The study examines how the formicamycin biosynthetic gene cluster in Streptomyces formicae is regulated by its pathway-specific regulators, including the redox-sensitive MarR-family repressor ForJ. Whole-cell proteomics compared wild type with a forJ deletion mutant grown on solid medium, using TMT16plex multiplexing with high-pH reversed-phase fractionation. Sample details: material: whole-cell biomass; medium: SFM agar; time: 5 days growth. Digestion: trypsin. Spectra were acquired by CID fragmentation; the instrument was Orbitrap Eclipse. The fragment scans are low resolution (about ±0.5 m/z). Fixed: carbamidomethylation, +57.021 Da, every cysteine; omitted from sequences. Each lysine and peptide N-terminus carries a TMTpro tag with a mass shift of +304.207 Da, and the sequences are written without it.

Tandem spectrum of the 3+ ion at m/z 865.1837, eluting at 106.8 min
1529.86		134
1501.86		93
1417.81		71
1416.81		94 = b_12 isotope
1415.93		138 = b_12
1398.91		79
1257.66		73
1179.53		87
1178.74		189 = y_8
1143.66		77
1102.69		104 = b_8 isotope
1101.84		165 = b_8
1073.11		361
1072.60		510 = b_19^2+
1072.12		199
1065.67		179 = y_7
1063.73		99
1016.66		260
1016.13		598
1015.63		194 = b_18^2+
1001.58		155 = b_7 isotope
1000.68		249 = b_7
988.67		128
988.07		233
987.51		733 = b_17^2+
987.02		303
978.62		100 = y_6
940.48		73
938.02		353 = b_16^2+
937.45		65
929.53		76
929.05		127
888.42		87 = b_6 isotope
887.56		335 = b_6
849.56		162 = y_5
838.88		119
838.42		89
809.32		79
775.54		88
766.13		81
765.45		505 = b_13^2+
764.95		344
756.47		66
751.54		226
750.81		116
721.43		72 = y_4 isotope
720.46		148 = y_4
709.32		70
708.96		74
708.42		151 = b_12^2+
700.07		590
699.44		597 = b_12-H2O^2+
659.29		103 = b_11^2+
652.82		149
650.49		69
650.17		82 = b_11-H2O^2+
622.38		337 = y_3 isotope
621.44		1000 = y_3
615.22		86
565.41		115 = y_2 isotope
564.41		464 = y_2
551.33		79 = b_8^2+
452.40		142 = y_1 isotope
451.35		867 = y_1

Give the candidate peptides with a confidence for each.
LGDIAILTGGTVISEEVGLK [confident, 99%]